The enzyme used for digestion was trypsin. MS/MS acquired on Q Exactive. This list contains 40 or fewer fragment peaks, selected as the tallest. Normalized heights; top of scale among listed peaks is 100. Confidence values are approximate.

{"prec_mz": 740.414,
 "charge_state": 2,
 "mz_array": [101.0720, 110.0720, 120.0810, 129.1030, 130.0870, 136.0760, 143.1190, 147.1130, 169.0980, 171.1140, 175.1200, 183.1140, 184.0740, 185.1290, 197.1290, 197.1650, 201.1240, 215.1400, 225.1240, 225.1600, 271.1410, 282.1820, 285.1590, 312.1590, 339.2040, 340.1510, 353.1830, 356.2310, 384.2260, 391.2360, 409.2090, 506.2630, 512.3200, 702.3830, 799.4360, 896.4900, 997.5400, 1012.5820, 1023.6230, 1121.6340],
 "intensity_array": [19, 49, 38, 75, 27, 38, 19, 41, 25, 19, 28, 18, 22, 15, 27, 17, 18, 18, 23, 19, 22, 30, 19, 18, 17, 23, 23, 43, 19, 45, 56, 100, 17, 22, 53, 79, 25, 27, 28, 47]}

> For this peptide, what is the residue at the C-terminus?
Lysine, symbol K.

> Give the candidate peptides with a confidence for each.
  GLGGVVTPPPVDPFK, 0.99

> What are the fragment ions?
mz,ion
147.1130,y1
391.2360,y3
506.2630,y4
702.3830,y6
799.4360,y7
896.4900,y8
997.5400,y9
171.1140,b2
285.1590,b4
384.2260,b5
129.1030,y1-H2O
130.0870,y1-NH3
143.1190,a2
356.2310,a5
312.1590,internal-PVD
409.2090,internal-PPVD
120.0810,imm(F)